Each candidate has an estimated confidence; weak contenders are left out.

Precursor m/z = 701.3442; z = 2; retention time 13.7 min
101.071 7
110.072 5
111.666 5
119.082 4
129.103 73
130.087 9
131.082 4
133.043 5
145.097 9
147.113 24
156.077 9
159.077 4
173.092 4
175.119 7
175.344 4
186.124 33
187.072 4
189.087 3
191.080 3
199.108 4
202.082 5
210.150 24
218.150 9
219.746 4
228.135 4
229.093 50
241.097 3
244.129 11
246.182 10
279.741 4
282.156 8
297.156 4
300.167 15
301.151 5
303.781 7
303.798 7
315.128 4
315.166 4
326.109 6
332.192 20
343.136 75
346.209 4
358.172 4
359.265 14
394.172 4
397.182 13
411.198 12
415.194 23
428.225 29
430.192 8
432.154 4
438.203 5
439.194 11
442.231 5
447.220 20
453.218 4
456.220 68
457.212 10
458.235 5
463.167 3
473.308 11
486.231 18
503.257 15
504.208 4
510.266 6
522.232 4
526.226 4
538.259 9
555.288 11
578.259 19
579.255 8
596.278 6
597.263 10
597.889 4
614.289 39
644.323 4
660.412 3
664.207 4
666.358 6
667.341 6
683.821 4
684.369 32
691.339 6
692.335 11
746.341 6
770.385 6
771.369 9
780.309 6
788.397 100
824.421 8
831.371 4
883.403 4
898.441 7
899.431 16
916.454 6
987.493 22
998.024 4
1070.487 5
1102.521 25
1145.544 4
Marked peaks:
mz,ion
147.113,y1
218.150,y2
332.192,y3
447.220,y4
578.259,y5
691.339,y6
788.397,y7
916.454,y8
987.493,y9
1102.521,y10
644.323,y12++
300.167,b4
415.194,b5
486.231,b6
614.289,b7
824.421,b9
1070.487,b11
129.103,y1-H2O
130.087,y1-NH3
315.166,y3-NH3
430.192,y4-NH3
770.385,y7-H2O
771.369,y7-NH3
898.441,y8-H2O
899.431,y8-NH3
282.156,b4-H2O
397.182,b5-H2O
596.278,b7-H2O
597.263,b7-NH3
458.235,a6
692.335,precursor-H2O++
297.156,AQP internal
301.151,GKD internal
315.128,DAQ internal
358.172,GGKD internal
432.154,MDNA internal
457.212,PLMD internal
101.071,immonium Q
Proposed peptide: GGGKDAQPLMDNAK
Match probability: 99%
PTMs: none
Chemical formula: C57H96N18O21S
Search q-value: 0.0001
Neutral mass: 1400.674 Da
Peptide ends: one end was not made by the enzyme

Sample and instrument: Origin (species): Actinia fragacea. Sample details: extract: SDT buffer protein extract, trypsin digest. The proteins had been digested by trypsin. The spectra come from Q Exactive HF, and fragmentation was by HCD.